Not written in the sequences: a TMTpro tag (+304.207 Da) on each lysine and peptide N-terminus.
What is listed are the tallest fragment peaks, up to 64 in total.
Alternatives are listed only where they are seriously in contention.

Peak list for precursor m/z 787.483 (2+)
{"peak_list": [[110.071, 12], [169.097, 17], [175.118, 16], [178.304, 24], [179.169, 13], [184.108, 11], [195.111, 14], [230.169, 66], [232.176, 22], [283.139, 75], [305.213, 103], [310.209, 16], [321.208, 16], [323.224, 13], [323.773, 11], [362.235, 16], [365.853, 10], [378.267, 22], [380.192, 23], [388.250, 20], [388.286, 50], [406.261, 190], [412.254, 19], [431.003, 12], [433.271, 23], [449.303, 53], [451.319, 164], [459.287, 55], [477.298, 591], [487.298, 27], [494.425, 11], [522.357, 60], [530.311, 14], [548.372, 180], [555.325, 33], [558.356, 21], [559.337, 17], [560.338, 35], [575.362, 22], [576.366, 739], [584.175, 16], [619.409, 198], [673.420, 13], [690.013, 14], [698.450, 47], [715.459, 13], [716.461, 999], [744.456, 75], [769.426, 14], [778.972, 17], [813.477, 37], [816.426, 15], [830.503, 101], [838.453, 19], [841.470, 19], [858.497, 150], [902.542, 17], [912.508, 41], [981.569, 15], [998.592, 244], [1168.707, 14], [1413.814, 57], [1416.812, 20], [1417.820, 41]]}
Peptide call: TAVPANPPAK
Match confidence: 0.99
Observed mass: 1572.951 Da
Specificity: one end was not made by the enzyme
What each peak is:
451.319,y1
522.357,y2
619.409,y3
716.461,y4
830.503,y5
998.592,y7
1168.707,y9
406.261,b1
477.298,b2
576.366,b3
673.420,b4
744.456,b5
858.497,b6
698.450,y4-H2O
813.477,y5-NH3
981.569,y7-NH3
459.287,b2-H2O
558.356,b3-H2O
841.470,b6-NH3
378.267,a1
449.303,a2
548.372,a3
778.972,precursor-NH3²⁺
169.097,internal PA
195.111,internal PP
283.139,internal PAN
380.192,internal PANP
305.213,intact tag

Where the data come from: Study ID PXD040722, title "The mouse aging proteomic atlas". Origin (species): Mus musculus. The sample: strain: C57BL/6J; genotype: wild type; mixed in run: ages 6, 15, 24 and 30 months. Peptides were generated by digestion with trypsin. The measurements were made on Orbitrap Fusion Lumos.